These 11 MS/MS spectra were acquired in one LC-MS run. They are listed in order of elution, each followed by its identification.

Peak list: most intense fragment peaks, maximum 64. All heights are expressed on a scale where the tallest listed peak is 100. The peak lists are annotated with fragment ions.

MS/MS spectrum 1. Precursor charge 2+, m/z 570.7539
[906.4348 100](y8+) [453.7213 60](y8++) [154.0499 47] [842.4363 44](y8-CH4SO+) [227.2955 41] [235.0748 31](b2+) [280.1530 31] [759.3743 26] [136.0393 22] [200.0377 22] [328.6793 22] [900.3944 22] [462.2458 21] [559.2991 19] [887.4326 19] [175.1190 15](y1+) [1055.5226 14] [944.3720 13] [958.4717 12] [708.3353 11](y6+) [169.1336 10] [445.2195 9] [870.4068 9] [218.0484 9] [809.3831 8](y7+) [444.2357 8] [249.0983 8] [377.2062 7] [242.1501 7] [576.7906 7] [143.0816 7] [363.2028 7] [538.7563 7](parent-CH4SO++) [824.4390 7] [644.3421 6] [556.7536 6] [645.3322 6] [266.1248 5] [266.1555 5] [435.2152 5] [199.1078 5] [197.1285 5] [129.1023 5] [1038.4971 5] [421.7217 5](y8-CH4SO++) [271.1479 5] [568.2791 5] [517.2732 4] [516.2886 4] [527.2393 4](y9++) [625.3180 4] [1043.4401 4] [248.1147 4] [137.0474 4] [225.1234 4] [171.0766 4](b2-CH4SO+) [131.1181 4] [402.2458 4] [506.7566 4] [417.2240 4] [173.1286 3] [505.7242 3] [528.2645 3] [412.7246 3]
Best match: SM(ox)PTSM(ox)ALDR
Confidence: 99%
Mods: oxidation on M2 and oxidation on M6
Calculated mass: 1139.4951 Da
Precursor mass error: -1.6 ppm
Bond coverage: 5 of 9
Protein match: Phosphoglucomutase-like protein 5 (PGM5, Q15124)
Position in protein: 339-348
Organism: Homo sapiens
Neutral mass: 1139.493 Da

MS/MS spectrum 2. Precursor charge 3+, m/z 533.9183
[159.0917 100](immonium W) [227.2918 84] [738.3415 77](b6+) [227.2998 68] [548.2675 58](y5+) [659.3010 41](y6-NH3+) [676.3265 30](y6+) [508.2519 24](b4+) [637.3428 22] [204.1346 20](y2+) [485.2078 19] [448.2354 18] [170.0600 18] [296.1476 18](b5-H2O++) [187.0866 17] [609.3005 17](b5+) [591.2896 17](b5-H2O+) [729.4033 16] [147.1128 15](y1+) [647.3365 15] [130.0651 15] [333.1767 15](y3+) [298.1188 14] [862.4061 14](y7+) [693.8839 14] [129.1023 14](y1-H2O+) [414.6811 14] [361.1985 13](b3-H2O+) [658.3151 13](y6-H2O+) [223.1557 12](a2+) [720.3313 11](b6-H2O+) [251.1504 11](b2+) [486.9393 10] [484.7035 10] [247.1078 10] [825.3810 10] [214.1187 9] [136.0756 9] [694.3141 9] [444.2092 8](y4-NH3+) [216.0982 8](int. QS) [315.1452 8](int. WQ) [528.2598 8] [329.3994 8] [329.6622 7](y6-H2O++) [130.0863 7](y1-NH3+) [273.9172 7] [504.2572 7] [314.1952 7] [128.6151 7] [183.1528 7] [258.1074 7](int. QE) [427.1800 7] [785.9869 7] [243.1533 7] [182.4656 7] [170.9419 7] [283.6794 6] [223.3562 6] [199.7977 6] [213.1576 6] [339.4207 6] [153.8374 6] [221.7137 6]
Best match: HIQETEWQSQEGK
Confidence: 99%
Mods: none
Calculated mass: 1598.7325 Da
Precursor mass error: +0.4 ppm
Bond coverage: 9 of 12
Protein match: SPARC-like protein 1 (SPARCL1, Q14515)
Position in protein: 287-299
Organism: Homo sapiens
Neutral mass: 1598.733 Da

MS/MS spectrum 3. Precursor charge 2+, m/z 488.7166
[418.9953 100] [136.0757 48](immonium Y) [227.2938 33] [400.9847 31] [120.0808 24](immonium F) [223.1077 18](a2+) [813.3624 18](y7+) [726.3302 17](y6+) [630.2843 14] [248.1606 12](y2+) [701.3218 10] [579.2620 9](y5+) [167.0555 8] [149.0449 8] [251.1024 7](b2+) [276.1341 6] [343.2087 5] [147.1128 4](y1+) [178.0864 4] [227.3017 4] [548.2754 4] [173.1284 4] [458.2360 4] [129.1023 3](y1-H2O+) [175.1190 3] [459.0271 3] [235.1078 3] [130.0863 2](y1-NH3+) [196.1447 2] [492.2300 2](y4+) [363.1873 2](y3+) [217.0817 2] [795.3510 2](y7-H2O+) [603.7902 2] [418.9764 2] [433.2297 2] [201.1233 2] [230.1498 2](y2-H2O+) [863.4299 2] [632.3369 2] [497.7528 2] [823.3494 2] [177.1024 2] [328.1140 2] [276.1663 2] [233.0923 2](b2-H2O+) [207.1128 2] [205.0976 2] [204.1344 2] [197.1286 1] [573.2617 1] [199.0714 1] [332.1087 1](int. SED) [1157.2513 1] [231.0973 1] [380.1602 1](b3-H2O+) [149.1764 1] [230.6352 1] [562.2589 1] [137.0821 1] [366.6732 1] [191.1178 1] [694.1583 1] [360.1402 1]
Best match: YSFSEDTK
Confidence: 99%
Mods: none
Calculated mass: 975.4185 Da
Precursor mass error: +0.1 ppm
Bond coverage: 7 of 7
Protein match: Sorbin and SH3 domain-containing protein 1 (SORBS1, Q9BX66)
Position in protein: 464-471
Organism: Homo sapiens
Neutral mass: 975.419 Da

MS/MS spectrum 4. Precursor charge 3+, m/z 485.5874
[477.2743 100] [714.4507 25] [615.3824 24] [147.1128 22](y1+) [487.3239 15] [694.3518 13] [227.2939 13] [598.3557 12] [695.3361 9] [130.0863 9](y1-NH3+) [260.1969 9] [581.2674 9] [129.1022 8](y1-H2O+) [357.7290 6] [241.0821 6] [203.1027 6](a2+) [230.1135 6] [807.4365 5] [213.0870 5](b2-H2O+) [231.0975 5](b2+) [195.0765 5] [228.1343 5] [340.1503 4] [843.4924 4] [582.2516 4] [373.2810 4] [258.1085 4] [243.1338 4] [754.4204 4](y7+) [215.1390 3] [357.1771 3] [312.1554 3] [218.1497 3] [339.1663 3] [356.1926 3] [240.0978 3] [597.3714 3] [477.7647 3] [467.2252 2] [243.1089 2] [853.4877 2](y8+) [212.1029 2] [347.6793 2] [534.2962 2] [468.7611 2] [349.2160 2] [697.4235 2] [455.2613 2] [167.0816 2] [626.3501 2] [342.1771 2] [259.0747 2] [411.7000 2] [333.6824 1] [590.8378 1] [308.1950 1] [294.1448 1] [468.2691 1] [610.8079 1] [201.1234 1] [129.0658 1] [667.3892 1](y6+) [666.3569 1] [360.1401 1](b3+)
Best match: TEELEVSNGHLVK
Confidence: 90%
Mods: none
Calculated mass: 1453.7413 Da
Precursor mass error: -0.6 ppm
Bond coverage: 6 of 12
Protein match: Isoform 4 of Leucine-rich repeat flightless-interacting protein 1 (LRRFIP1, Q32MZ4-4)
Position in protein: 612-624
Organism: Homo sapiens
Neutral mass: 1453.740 Da
Apparently also in the isolation window: QEVQNLIK, 2+, precursor 486.28. Ions: 258.11: b2+, 260.20: y2+, 357.18: b3+, 373.28: y3+, 487.32: y4+, 615.38: y5+, 714.45: y6+, 843.49: y7+

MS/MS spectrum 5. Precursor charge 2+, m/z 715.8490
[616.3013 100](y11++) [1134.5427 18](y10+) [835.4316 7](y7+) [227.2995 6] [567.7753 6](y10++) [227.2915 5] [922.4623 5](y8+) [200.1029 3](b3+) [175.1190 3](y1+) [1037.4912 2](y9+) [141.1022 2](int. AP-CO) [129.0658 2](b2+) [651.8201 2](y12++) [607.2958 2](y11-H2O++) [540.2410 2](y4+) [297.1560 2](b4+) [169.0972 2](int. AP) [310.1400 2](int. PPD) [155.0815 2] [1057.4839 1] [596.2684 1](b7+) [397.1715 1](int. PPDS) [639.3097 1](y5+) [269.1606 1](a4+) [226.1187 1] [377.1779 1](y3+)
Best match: GAAPPDSPVVYSDR
Confidence: 99%
Mods: none
Calculated mass: 1429.6838 Da
Precursor mass error: -0.2 ppm
Bond coverage: 10 of 13
Protein match: LIM and cysteine-rich domains protein 1 (LMCD1, Q9NZU5)
Position in protein: 248-261
Organism: Homo sapiens
Neutral mass: 1429.683 Da

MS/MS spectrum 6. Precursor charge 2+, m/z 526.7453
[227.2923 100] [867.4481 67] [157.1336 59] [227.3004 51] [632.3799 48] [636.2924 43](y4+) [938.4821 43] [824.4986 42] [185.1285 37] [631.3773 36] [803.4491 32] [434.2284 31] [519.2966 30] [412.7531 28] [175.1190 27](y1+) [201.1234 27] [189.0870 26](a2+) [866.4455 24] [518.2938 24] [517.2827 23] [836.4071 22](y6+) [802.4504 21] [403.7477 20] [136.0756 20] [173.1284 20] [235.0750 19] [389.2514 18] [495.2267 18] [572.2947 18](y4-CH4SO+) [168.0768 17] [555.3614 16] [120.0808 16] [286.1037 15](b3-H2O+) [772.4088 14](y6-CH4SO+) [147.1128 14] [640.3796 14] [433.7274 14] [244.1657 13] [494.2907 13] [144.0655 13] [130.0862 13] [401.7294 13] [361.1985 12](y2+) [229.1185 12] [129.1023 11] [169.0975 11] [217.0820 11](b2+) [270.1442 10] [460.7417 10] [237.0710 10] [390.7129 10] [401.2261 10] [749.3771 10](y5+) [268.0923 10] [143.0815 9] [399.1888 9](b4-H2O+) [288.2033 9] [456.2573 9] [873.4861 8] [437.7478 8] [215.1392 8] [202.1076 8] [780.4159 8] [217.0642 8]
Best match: DTSIM(ox)QWR
Confidence: 90%
Mods: oxidation on M5
Calculated mass: 1051.4757 Da
Precursor mass error: +0.3 ppm
Bond coverage: 5 of 7
Protein match: Echinoderm microtubule-associated protein-like 1 (EML1, O00423)
Position in protein: 806-813
Organism: Homo sapiens
Neutral mass: 1051.476 Da

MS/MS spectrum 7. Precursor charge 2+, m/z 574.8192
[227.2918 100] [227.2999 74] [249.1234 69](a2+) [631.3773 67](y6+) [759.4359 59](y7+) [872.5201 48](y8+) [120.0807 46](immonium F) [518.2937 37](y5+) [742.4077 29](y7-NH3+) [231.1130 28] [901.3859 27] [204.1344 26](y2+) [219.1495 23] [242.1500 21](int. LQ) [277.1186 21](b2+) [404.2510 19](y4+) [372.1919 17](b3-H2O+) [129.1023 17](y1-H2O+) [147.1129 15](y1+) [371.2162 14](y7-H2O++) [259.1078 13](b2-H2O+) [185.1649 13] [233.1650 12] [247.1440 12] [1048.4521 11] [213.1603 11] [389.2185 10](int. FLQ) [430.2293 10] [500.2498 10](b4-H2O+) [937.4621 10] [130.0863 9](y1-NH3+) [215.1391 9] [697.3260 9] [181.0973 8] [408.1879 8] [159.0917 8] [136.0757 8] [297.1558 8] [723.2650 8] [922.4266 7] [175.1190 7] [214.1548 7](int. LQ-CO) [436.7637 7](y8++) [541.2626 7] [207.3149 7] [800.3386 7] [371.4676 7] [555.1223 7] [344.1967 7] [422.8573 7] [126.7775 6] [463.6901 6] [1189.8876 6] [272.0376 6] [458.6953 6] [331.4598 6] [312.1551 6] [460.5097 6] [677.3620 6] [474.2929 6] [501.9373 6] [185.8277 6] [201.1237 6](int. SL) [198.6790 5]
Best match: EFLQINSLGK
Confidence: 99%
Mods: none
Calculated mass: 1147.6237 Da
Precursor mass error: +0.1 ppm
Bond coverage: 7 of 9
Neutral mass: 1147.624 Da

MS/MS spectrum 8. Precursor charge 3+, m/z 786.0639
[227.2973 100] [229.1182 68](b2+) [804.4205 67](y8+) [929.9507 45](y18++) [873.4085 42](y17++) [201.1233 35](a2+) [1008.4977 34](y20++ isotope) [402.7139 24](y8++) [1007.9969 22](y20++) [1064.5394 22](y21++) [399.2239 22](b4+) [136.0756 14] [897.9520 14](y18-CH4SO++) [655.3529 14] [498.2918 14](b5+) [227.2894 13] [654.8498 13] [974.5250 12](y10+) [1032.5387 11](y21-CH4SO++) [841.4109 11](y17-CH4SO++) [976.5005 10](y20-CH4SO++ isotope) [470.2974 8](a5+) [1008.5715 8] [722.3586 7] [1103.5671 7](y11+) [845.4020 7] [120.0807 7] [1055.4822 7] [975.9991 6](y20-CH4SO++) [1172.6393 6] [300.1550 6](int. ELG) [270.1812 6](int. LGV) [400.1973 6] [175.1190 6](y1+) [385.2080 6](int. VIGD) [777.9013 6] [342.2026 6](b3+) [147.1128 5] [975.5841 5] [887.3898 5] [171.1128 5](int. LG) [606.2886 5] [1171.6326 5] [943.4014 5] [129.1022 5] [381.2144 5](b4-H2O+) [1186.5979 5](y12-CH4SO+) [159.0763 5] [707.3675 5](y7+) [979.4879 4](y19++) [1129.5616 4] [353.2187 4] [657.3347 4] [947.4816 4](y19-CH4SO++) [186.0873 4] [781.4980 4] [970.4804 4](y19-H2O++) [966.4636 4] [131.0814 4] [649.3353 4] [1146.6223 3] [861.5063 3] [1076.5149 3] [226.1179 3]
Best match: VELGVIGDSVHM(ox)EGLPGSSTSIR
Confidence: 90%
Mods: oxidation on M12
Calculated mass: 2355.1740 Da
Precursor mass error: -1.8 ppm
Bond coverage: 10 of 22
Protein match: Synemin (SYNM, O15061)
Position in protein: 1287-1309
Organism: Homo sapiens
Neutral mass: 2355.170 Da

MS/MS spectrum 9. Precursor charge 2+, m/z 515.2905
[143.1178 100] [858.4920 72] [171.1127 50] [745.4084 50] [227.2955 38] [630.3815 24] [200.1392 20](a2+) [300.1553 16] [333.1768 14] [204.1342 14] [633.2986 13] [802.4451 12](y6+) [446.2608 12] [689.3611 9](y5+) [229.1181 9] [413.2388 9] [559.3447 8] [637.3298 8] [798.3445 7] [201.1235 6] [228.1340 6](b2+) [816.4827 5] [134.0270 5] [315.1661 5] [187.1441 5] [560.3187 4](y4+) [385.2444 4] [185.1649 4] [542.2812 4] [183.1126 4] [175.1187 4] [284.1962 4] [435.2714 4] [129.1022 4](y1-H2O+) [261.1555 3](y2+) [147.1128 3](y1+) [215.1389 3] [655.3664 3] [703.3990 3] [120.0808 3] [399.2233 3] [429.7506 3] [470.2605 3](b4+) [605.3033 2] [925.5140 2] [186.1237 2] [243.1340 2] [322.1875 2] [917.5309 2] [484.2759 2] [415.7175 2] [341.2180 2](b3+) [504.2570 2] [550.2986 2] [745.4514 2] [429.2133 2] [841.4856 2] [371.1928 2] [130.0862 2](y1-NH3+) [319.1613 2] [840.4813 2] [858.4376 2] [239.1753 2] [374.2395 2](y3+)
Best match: NLIEWLNK
Confidence: 90%
Mods: none
Calculated mass: 1028.5655 Da
Precursor mass error: +0.9 ppm
Bond coverage: 6 of 7
Protein match: Carboxymethylenebutenolidase homolog (CMBL, Q96DG6)
Position in protein: 236-243
Organism: Homo sapiens
Neutral mass: 1028.566 Da
Apparently also in the isolation window: AVLDALLEGK, 2+, precursor 514.80. Ions: 171.11: b2+, 204.13: y2+, 284.20: b3+, 333.18: y3+, 399.22: b4+, 446.26: y4+, 559.34: y5+, 630.38: y6+, 745.41: y7+, 858.49: y8+

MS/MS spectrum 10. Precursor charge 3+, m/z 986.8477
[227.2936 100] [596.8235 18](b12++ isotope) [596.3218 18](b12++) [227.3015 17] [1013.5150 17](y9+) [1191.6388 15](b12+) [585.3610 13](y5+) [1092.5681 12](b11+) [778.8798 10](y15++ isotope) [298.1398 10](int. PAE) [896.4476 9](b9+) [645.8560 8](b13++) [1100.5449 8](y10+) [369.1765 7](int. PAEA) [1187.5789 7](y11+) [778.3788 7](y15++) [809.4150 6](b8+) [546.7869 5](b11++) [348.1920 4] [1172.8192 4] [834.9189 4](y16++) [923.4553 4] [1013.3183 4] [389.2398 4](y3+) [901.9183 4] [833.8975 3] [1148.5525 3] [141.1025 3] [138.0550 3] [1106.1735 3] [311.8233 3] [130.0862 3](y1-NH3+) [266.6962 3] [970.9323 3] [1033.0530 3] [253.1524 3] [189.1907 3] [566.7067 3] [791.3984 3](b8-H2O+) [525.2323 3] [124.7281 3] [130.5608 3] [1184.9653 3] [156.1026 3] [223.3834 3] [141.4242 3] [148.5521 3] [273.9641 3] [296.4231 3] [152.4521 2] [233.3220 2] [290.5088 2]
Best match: ASALSEHISPVVVIPAEASSPDSEPVLEK
Confidence: 90%
Mods: none
Calculated mass: 2957.5233 Da
Precursor mass error: -0.7 ppm
Bond coverage: 11 of 28
Protein match: Huntingtin-interacting protein 1 (HIP1, O00291)
Position in protein: 301-329
Organism: Homo sapiens
Neutral mass: 2957.521 Da

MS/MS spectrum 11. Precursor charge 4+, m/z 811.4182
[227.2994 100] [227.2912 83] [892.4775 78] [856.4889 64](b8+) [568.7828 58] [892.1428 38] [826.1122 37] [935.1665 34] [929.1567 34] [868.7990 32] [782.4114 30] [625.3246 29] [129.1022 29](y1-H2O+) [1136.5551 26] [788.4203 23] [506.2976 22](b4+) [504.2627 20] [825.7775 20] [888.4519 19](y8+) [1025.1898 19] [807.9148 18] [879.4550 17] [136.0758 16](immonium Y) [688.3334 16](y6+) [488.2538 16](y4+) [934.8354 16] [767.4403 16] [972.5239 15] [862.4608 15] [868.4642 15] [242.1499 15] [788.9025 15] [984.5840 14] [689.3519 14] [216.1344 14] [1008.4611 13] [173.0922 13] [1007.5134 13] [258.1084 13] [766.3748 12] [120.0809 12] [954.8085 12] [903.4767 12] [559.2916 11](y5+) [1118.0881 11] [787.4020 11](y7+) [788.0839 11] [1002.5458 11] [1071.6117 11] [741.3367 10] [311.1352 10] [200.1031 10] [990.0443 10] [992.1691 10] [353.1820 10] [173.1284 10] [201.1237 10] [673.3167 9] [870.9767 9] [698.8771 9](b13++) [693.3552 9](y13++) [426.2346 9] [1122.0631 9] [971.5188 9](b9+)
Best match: KYTLPPGVDPTQVSSSLSPEGTLTVEAPM(ox)PK
Confidence: 90%
Mods: oxidation on M29
Calculated mass: 3241.6428 Da
Precursor mass error: +0.3 ppm
Bond coverage: 10 of 30
Protein match: Heat shock protein beta-1 (HSPB1, P04792)
Position in protein: 141-171
Organism: Homo sapiens
Neutral mass: 3241.644 Da
Apparently also in the isolation window: KLHEEEIQELQAQIQEQHVQIDVDVSKPDLTAALR, 5+, precursor 811.03. Ions: 766.37: b6+, 879.46: b7+, 984.58: y9+, 1007.51: b8+, 1071.61: y10+, 1136.56: b9+

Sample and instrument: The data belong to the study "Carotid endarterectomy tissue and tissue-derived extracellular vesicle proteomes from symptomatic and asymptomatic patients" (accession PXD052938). Sample species: Homo sapiens. Enzymatic digestion was performed using trypsin. Instrument and fragmentation method: Orbitrap Exploris 480, HCD.